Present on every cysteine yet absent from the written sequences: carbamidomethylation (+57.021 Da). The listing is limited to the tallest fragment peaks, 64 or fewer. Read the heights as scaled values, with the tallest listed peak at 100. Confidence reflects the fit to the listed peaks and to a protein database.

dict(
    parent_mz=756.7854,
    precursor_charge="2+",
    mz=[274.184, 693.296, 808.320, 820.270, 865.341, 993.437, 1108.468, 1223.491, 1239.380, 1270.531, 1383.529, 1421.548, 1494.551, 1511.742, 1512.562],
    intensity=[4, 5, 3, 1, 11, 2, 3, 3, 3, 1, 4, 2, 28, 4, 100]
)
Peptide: ECDDKGDGSCDVR
Estimated confidence: 99%
PTMs: only the fixed ones; Bond coverage: 8 of 12; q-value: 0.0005; Specificity: one end was not made by the enzyme; Order not shown by the fragments: G8-D11, V12-R13
Fragment matches: y2+ 274.184, y6+ 693.296, y7+ 808.320, b7+ 820.270, y8+ 865.341, y9+ 993.437, y10+ 1108.468, y11+ 1223.491, b11+ 1239.380, y12+ 1383.529, p+ 1512.562

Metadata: Origin (species): Mus musculus. The sample: material: sperm from caudal epididymis; time: 8 weeks old; multiplexed genotypes: Tmem232 knockout and wild type. The peptides come from proteins digested with trypsin. Run on timsTOF Pro. Where isotope peaks gave a fragment's charge, it was converted to its singly charged m/z.